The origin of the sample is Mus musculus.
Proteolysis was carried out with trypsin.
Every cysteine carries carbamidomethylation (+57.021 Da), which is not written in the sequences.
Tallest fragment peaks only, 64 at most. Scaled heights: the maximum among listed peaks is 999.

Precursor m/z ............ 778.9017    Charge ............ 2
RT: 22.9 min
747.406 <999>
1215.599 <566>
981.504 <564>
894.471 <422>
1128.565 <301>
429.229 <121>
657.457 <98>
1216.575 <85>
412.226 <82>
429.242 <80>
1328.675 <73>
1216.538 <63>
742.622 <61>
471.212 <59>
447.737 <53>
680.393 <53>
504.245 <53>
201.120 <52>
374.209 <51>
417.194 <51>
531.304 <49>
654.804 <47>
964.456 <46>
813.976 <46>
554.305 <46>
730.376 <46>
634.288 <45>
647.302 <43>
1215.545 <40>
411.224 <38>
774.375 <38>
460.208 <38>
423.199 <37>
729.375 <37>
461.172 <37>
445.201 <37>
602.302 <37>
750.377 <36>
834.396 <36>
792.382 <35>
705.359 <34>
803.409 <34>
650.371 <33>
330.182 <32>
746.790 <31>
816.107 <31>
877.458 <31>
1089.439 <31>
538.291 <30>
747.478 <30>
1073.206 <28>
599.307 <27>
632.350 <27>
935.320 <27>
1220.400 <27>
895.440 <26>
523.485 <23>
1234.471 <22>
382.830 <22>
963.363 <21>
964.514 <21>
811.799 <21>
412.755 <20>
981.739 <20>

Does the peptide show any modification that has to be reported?
No, none.

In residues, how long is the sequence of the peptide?
13 amino acid residues.

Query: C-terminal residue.
That is arginine (R).

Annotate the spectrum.
201.120 a2; 374.209 y6++; 411.224 b4-H2O; 429.229 b4; 447.737 y7++; 599.307 y10-H2O++; 632.350 y5-H2O; 730.376 y6-NH3; 747.406 y6; 792.382 b7-H2O; 877.458 y7-NH3; 894.471 y7; 981.504 y8; 1128.565 y9; 1215.599 y10; 1328.675 y11

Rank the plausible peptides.
DLISFSFPQLFSR (confidence 99%)

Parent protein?
Zona pellucida sperm-binding protein 2 (Zp2, P20239), residues 153 to 165.

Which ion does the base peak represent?
Identity of m/z 747.406: y6 - the last 6 residues (PQLFSR), charge 1+.